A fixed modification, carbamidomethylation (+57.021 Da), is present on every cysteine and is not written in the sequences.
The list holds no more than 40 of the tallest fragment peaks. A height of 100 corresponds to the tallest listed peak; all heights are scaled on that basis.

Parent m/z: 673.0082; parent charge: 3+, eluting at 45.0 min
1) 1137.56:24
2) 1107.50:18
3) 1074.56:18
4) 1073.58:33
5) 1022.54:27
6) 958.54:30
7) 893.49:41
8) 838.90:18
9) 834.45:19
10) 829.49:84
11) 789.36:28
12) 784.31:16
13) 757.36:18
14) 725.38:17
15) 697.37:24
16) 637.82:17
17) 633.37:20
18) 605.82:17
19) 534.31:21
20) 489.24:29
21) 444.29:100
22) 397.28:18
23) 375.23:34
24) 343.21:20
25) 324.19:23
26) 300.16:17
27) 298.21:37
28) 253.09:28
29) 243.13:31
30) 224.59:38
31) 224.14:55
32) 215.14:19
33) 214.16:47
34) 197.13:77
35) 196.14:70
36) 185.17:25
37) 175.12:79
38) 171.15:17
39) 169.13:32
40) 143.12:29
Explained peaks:
* 175.12 = y1
* 697.37 = y5
* 893.49 = y7
* 1022.54 = y8
* 1137.56 = y9
* 637.82 = y10++
* 789.36 = y13++
* 838.90 = y14++
* 534.31 = y4-CH4SO
* 633.37 = y5-CH4SO
* 829.49 = y7-CH4SO
* 958.54 = y8-CH4SO
* 605.82 = y10-CH4SO++
* 757.36 = y13-CH4SO++
* 224.14 = b2-H2O
* 324.19 = b3-NH3
* 725.38 = b7-H2O
* 489.24 = b9-H2O++
* 1107.50 = b10-NH3
* 214.16 = a2
Proposed peptide: QLVVSSEHDEPVVM(ox)YLR, near certain
Modifications: oxidation on M14 | Molecular formula: C88H141N23O29S | Calculated monoisotopic mass: 2015.9986 Da | Matched intensity: 48% | Cleavages seen: 8 of 16 | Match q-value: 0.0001 | Residues whose order the peaks leave open: Q1-V3, S5-E7, P11-V12, V13-L16

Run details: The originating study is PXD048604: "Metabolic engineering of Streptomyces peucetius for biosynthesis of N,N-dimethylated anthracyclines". Sample origin: Streptomyces peucetius subsp. caesius. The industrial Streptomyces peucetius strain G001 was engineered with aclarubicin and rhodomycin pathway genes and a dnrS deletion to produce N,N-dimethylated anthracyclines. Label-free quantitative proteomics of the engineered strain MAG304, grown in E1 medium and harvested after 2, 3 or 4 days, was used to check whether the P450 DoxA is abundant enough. Enzyme: trypsin. Mass spectrometer Q Exactive HF, fragmentation HCD.